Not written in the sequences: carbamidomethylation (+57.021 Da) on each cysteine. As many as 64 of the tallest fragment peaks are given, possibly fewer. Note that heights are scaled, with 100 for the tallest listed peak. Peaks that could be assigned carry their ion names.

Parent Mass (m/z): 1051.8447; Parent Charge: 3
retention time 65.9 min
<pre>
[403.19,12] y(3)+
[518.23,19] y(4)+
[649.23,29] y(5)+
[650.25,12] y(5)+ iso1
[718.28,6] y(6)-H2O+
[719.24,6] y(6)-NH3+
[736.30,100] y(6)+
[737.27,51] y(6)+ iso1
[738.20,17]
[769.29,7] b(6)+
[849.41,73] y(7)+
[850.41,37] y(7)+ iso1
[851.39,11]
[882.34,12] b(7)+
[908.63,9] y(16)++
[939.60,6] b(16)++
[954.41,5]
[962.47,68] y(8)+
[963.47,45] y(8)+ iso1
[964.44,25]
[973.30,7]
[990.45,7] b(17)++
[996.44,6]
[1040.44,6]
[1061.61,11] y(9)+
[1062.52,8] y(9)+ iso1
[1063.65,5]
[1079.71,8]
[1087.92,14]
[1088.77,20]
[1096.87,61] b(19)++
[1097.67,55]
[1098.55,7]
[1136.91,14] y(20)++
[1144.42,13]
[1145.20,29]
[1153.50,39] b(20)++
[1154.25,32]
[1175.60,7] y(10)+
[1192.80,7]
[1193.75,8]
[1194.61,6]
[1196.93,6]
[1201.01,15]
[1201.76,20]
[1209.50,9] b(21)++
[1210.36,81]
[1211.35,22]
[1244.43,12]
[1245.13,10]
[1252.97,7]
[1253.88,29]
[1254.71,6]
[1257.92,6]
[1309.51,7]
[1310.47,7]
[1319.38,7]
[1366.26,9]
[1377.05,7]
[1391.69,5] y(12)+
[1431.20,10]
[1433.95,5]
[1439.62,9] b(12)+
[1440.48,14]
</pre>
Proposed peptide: YLFDTELSQIQTHVSDTNVILSMDNNR, 99%
Modified residues: none
Molecular formula: C135H213N37O48S
Monoisotopic mass: 3152.5084 Da
Matched intensity: 54%
Bonds covered: 14 of 26
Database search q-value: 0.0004
Protein match: Keratin, type II cytoskeletal 1b (Krt77, Q6IFZ6)
Location: 304-330
Taxon: Mus musculus

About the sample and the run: Source organism: Mus musculus. Bone/cartilage: DTT/IAA, 4 M GuHCl, trypsin; plasma and cryomilled skin: urea/SDS extraction, methanol/chloroform precipitation, trypsin; C18 SPE. Nano-LC (50 cm EASY-Spray, 60 min gradient) on Orbitrap Fusion Lumos or Q Exactive HF. Sample details: treatment: pulsed SILAC heavy lysine diet. Peptides were produced with trypsin as the protease. Tandem mass spectra were obtained by CID. Fragment masses are of low resolution, good to about 0.5 m/z.